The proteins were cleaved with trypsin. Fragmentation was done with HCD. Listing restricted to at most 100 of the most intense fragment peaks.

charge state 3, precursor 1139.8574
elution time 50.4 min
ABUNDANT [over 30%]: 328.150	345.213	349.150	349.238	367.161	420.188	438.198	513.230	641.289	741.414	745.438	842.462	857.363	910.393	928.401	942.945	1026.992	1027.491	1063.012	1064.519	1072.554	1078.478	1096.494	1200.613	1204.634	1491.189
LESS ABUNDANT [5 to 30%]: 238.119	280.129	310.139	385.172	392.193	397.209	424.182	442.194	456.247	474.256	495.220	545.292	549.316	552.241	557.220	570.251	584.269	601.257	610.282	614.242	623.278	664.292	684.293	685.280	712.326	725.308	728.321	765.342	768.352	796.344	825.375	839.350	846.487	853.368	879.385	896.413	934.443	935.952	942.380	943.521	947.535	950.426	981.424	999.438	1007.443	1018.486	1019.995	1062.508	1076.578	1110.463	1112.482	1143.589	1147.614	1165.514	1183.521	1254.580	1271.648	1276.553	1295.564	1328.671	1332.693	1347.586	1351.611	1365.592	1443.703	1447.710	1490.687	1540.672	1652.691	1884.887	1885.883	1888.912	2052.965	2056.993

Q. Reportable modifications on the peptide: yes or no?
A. Yes. To report: cyclisation to pyroglutamate on the N-terminus.

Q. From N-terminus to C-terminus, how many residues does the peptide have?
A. Residue count: 38.

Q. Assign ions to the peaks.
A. b3 280.129, PET-18 internal 310.139, PET internal 328.150, y3 345.213, b4-18 349.150, b4 367.161, SAPE internal 385.172, PVAE internal 397.209, b5-18 420.188, b5 438.198, PETGG internal 442.194, y4-18 456.247, y4 474.256, PETGGA internal 513.230, y5 545.292, PTGGED internal 557.220, b7 664.292, y7 741.414, b8 765.342, y8 842.462, b10 879.385, y20(2+) 942.945, b11 950.426, b12 1007.443, y22-17(2+) 1018.486, y22(2+) 1026.992, y22(2+) iso1 1027.491, y23(2+) 1062.508, y23(2+) iso1 1063.012, y10 1072.554, b13 1078.478, y11 1143.589, b14 1165.514, y12 1200.613, y13 1271.648, b15-18 1276.553, y14 1328.671, b16-18 1347.586, b16 1365.592, y15 1443.703, y33(2+) 1490.687, y33(2+) iso1 1491.189, y20 1884.887, y20 iso1 1885.883, y22 2052.965

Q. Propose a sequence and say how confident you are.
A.
  (pyro)-QAPSAPETGGAGASEAPAPTGGEDGAGAETTPVAEPTK, very high